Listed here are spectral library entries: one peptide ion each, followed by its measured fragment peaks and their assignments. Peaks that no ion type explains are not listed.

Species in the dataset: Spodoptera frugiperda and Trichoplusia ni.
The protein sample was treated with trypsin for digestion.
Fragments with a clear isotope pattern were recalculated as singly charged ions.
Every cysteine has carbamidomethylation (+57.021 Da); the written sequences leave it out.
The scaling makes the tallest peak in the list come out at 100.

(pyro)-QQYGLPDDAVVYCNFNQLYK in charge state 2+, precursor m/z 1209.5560
460.183 : 100 b4
403.161 : 68 b3
399.152 : 60 internal PDDA
328.114 : 43 internal PDD
498.220 : 41 internal PDDAV
1249.566 : 35 y9
136.076 : 34 imm(Y)
1348.634 : 28 y10
1086.503 : 17 y8
240.098 : 16 b2
375.165 : 15 a3
310.176 : 14 y2
597.289 : 12 internal PDDAVV
1845.855 : 11 y15
147.113 : 10 y1
213.087 : 9 internal PD
665.362 : 9 y5
573.268 : 9 b5
129.102 : 8 y1-18
221.092 : 8 internal YG
212.103 : 7 a2
286.142 : 7 internal DAV
130.086 : 7 y1-17
812.429 : 6 y6
423.259 : 6 y3
1447.708 : 6 y11
545.274 : 5 a5
243.107 : 5 internal NQ
551.320 : 5 y4
1232.541 : 4 y9-17
1518.748 : 4 y12
432.190 : 4 a4
534.295 : 4 y4-17
585.212 : 3 internal YCNF
262.118 : 3 internal NF
356.192 : 3 internal NQL
275.081 : 3 internal CN
324.101 : 3 internal YC
Probability correct: 0.99

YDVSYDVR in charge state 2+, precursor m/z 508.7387
136.076 : 100 imm(Y)
274.187 : 58 y2
175.119 : 35 y1
279.097 : 19 b2
251.102 : 18 a2
738.378 : 18 y6
639.309 : 15 y5
158.092 : 6 y1-17
853.405 : 5 y7
366.129 : 4 internal SYD
552.280 : 4 y4
Probability correct: 0.99

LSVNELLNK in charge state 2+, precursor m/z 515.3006
129.102 : 100 y1-18
261.156 : 71 y2
147.113 : 68 y1
173.128 : 65 a2
201.123 : 64 b2
357.176 : 55 internal NEL
730.408 : 52 y6
130.086 : 48 y1-17
374.239 : 42 y3
916.508 : 41 y8
829.479 : 29 y7
244.129 : 27 y2-17
397.208 : 26 b4-17
487.324 : 25 y4
343.159 : 23 internal VNE
282.178 : 21 b3-18
430.194 : 20 internal SVNE
183.113 : 20 b2-18
456.246 : 17 internal VNEL
616.368 : 14 y5
Probability correct: 0.99

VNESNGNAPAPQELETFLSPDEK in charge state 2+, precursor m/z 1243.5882
488.236 : 100 y4
1532.750 : 83 y13
575.267 : 78 y5
1700.838 : 74 y15
276.156 : 43 y2
936.467 : 32 y8
355.162 : 31 internal PQE
835.419 : 28 y7
786.338 : 26 b8
258.145 : 26 y2-18
688.356 : 25 y6
769.310 : 24 b8-17
597.289 : 22 internal PQELE
226.119 : 21 internal PQ
1065.510 : 20 y9
468.247 : 20 internal PQEL
214.119 : 18 b2
1178.596 : 17 y10
244.093 : 16 internal NE
342.130 : 14 internal PDE
343.162 : 12 b3
557.258 : 11 y5-18
391.182 : 11 y3
1307.635 : 11 y11
1771.875 : 11 y16
470.224 : 11 y4-18
169.097 : 10 internal AP
523.253 : 10 internal PAPQE
213.087 : 10 internal PD
313.114 : 10 internal NES-18
240.134 : 10 internal APA
636.333 : 10 internal PAPQEL
147.113 : 9 y1
357.151 : 9 internal NGNA
129.102 : 9 y1-18
331.124 : 9 internal NES
429.162 : 8 internal SPDE
1682.825 : 8 y15-18
1514.734 : 8 y13-18
Probability correct: 0.99